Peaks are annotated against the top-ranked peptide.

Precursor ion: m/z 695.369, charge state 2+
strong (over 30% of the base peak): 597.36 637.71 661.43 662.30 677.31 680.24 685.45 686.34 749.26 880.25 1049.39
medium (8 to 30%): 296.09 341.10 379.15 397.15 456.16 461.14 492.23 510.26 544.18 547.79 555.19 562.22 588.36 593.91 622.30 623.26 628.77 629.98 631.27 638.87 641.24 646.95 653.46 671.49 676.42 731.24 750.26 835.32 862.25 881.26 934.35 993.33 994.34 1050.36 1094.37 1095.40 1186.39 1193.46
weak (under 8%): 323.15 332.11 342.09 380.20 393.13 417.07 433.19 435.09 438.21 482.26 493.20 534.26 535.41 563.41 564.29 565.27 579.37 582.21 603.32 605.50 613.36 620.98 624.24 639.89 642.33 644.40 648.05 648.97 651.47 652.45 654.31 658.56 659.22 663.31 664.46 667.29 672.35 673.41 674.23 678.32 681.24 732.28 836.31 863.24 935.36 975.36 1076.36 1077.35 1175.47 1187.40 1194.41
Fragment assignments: 341.10 is y(3)+ +HGK | 456.16 is y(4)+ +D | 555.19 is y(5)+ +V | 749.26 is y(7)+ +GH | 880.25 is y(8)+ +M | 993.33 is y(9)+ +I | 1094.37 is y(10)+ +T | 547.79 is y(10)++ | 1193.46 is y(11)+ +V | 597.36 is y(11)++ | 646.95 is y(12)++ +V | 296.09 is b(3)+ +PVV | 397.15 is b(4)+ +T | 510.26 is b(5)+ +I | 641.24 is b(6)+ +M | 835.32 is b(8)+ +GH | 934.35 is b(9)+ +V | 1049.39 is b(10)+ +D | 1186.39 is b(11)+ +H | 593.91 is b(11)++ | 622.30 is b(12)++ +G | 731.24 is y(7)-H2O+ | 862.25 is y(8)-H2O+ | 975.36 is y(9)-H2O+ | 1076.36 is y(10)-H2O+ | 1175.47 is y(11)-H2O+ | 379.15 is b(4)-H2O+ | 492.23 is b(5)-H2O+ | 680.24 is b(7)-H2O+ | 482.26 is a(5)+ | 686.34 is precursor-H2O++ | 380.20 is b(4)-H2O+ isotope | 642.33 is b(6)+ isotope | 681.24 is b(7)-H2O+ isotope | 750.26 is y(7)+ isotope | 836.31 is b(8)+ isotope | 881.26 is y(8)+ isotope | 935.36 is b(9)+ isotope | 994.34 is y(9)+ isotope | 1050.36 is b(10)+ isotope | 1095.40 is y(10)+ isotope | 1187.40 is b(11)+ isotope | 1194.41 is y(11)+ isotope
Peptide call: PVVTIMGHVDHGK 99%
Elemental formula: C61H100N18O17S
Share of listed intensity explained: 53%
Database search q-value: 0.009
Neutral mass: 1388.723 Da
Peptide ends: one end was not made by the enzyme
Residues the ladder does not order: G7-H8

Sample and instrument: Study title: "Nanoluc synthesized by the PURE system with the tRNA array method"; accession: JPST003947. Sample conditions: material: in vitro translated Nanoluc protein. Proteins were digested with trypsin. Precursors were fragmented using CID; instrument: LTQ Orbitrap Velos. Fragments were measured at unit resolution, so match them within 0.5 m/z.